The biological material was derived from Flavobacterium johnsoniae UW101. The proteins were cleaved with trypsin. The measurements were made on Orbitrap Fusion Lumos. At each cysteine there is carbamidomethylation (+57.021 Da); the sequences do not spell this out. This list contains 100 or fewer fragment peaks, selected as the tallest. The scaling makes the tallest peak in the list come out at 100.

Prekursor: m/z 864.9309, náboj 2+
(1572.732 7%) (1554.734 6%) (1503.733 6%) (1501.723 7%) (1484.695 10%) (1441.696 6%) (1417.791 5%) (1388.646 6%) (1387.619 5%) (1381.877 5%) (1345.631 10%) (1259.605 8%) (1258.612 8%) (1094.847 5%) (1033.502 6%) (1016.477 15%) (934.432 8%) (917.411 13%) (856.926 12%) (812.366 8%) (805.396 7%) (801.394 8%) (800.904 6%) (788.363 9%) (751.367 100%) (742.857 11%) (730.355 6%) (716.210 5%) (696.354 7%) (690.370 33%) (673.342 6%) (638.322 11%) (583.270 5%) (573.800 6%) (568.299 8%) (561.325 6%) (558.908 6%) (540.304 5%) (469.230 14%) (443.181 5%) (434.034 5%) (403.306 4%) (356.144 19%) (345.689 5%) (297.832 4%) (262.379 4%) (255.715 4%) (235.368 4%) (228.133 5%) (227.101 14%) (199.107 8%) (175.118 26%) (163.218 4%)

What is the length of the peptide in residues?
Its length is 15 residues.

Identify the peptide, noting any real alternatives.
AGVPEELVEDEMVRR (0.99)

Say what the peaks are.
175.12  y1+
199.11  internal PE-CO
227.10  internal PE
228.13  b3+
356.14  internal PEE
469.23  internal PEEL
561.33  y4+
568.30  internal PEELV
573.80  y9++
583.27  b6+
638.32  y10++
673.34  y5-NH3+
690.37  y5+
696.35  b7+
742.86  y12-NH3++
751.37  y12++
788.36  y6-NH3+
800.90  y13++
805.40  y6+
917.41  y7-NH3+
934.43  y7+
1016.48  y8-NH3+
1033.50  y8+
1258.61  y10-NH3+
1259.61  y10-NH3+ iso1
1484.70  y12-NH3+
1501.72  y12+
1554.73  b14+

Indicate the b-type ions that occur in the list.
b3, b6, b7 and b14.